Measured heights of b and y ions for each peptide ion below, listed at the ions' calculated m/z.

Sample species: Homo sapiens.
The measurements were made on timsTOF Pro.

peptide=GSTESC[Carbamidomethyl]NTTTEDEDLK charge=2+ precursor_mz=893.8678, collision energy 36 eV
375.151 987 b4
462.183 976 b5
619.293 321 y5
622.214 672 b6
736.257 508 b7
748.336 999 y6
837.304 315 b8
849.384 240 y7
938.352 491 b9
950.431 514 y8
1039.400 315 b10
1051.479 205 y9
1165.522 345 y10
1325.553 105 y11
1412.585 427 y12

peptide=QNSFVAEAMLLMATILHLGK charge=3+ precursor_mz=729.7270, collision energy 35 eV
243.109 676 b2
317.218 297 y3
330.141 123 b3
426.769 522 y8 2+
454.277 471 y4
477.209 195 b4
492.289 640 y9 2+
548.831 999 y10 2+
567.361 569 y5
576.278 522 b5
605.373 538 y11 2+
647.315 389 b6
670.893 430 y12 2+
680.445 461 y6
706.412 435 y13 2+
770.933 394 y14 2+
776.357 246 b7
781.493 722 y7
806.452 338 y15 2+
847.394 599 b8
852.530 784 y8
855.986 518 y16 2+
929.520 497 y17 2+
973.036 518 y18 2+
978.435 179 b9
983.571 686 y9
1091.519 328 b10
1096.655 236 y10
1209.739 184 y11
1340.779 374 y12

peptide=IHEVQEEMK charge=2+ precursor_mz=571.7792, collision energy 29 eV
407.196 999 y3
607.320 182 b5
664.297 636 y5
763.365 409 y6
865.405 454 b7
892.408 754 y7
996.445 536 b8

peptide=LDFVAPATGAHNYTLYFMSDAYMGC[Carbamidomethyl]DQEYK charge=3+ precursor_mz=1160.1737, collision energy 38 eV
546.292 850 b5
899.356 999 y7
1030.397 505 y8
1193.460 620 y9

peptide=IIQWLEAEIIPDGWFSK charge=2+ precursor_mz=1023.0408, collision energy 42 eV
355.234 999 b3
541.313 580 b4
624.314 259 y5
654.397 747 b5
783.440 272 b6
836.394 328 y7
854.477 293 b7
949.478 77 y8
983.520 538 b8
1062.562 280 y9
1096.604 342 b9
1191.604 203 y10
1209.688 328 b10

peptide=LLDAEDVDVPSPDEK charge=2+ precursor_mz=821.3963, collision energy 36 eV
276.155 190 y2
342.202 183 b3
413.239 159 b4
488.235 230 y4
542.282 467 b5
575.267 298 y5
657.309 240 b6
672.320 999 y6
756.377 196 b7
771.388 420 y7
871.404 129 b8
886.415 349 y8
970.473 278 b9
985.484 166 y9
1100.511 142 y10
1300.590 271 y12

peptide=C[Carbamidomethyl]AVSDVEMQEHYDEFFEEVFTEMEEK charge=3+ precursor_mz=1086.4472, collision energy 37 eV
232.075 741 b2
331.143 316 b3
418.175 333 b4
533.202 175 b5
536.238 583 y4
632.271 549 b6
665.281 608 y5
766.329 708 y6
782.806 549 b13 2+
847.327 816 b14 2+
913.397 183 y7
920.861 416 b15 2+
994.396 833 b16 2+
1012.466 741 y8
1058.917 524 b17 2+
1123.438 450 b18 2+
1172.972 999 b19 2+
1183.494 691 y18 2+
1246.506 749 b20 2+
1249.014 391 y19 2+
1270.551 158 y10
1464.099 325 y23 2+

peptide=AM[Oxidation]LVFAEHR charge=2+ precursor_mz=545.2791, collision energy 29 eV
219.080 737 b2
332.164 931 b3
441.220 576 y3
512.258 449 y4
659.326 999 y5
758.394 669 y6
871.478 610 y7

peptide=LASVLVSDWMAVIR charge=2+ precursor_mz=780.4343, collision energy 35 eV
272.160 410 b3
371.229 999 b4
387.271 207 y3
458.309 195 y4
484.313 235 b5
583.381 243 b6
589.349 720 y5
670.413 215 b7
775.428 302 y6
785.440 287 b8
890.455 334 y7
971.520 454 b9
977.487 302 y8
1076.556 191 y9
1173.597 203 b11
1189.640 247 y10
1288.708 299 y11

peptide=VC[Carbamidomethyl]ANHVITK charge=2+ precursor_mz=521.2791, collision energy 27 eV
248.160 999 y2
361.245 546 y3
460.313 740 y4
582.245 460 b5
597.372 439 y5
681.314 359 b6
711.415 639 y6
782.452 719 y7
794.398 223 b7
942.483 525 y8

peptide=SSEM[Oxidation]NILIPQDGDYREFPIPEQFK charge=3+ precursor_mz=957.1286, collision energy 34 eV
451.149 237 b4
565.192 426 b5
648.335 237 y5
678.276 999 b6
791.360 298 b7
858.472 402 y7
904.444 388 b8
983.471 777 y16 2+
1040.013 99 y17 2+
1096.555 393 y18 2+
1111.525 507 b19 2+
1153.097 251 y19 2+
1288.602 151 b22 2+

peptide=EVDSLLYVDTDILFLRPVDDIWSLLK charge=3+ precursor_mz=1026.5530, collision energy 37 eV
344.145 220 b3
431.177 379 b4
495.269 375 y8 2+
544.261 586 b5
657.345 999 b6
801.456 444 y13 2+
820.409 96 b7
874.503 105 y7
914.540 350 y15 2+
919.477 192 b8
947.004 146 b16 2+
972.054 313 y16 2+
1022.578 394 y17 2+
1034.504 292 b9
1080.091 195 y18 2+
1129.625 475 y19 2+
1185.651 279 y10
1211.157 375 y20 2+
1267.699 152 y21 2+
1324.241 254 y22 2+
1425.270 93 y24 2+